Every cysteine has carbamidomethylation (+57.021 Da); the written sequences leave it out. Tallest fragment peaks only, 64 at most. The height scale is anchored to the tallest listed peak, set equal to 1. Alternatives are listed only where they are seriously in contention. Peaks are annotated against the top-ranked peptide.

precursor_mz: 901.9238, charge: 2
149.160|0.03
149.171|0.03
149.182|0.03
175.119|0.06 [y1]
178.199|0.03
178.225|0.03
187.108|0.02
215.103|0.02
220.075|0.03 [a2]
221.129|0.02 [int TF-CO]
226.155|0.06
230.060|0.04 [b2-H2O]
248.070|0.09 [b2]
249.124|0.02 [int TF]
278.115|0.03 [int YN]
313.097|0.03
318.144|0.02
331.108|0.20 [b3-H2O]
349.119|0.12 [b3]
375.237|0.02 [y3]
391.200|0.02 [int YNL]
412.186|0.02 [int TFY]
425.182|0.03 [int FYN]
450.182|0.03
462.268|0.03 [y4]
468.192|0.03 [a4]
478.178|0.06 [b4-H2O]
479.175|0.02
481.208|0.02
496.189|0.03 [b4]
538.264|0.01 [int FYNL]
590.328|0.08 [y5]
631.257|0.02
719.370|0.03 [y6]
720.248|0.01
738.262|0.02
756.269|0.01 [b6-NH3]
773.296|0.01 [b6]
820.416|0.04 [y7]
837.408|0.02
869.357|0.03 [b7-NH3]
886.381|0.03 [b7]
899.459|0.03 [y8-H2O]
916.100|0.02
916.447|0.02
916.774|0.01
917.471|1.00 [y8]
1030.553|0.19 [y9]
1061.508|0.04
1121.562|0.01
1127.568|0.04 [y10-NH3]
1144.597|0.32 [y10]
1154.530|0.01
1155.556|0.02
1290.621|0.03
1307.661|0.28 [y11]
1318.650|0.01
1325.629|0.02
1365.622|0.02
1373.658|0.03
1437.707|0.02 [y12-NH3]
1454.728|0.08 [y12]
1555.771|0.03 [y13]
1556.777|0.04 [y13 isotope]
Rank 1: CSTFYNLPTEQSSLR
Conf.: very high
PTMs: only the fixed ones | Chemical formula: C77H119N21O27S | Bonds covered: 12 of 14 | From protein: Complement C3 (LOC714514, A0A5F7ZKP5) | Taxon: Macaca mulatta | Precursor neutral mass: 1801.833 Da | Order taken from the database: C1-S2, S13-L14

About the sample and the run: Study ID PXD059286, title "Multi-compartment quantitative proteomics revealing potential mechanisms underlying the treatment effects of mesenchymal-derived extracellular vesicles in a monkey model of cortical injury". The sample derives from Macaca mulatta. Conditions of this sample: material: depleted plasma; health: cortical injury of primary motor cortex; time: 14 days after injury (before second infusion). Digestion: trypsin. Fragmentation: HCD; instrument: Orbitrap Fusion Lumos.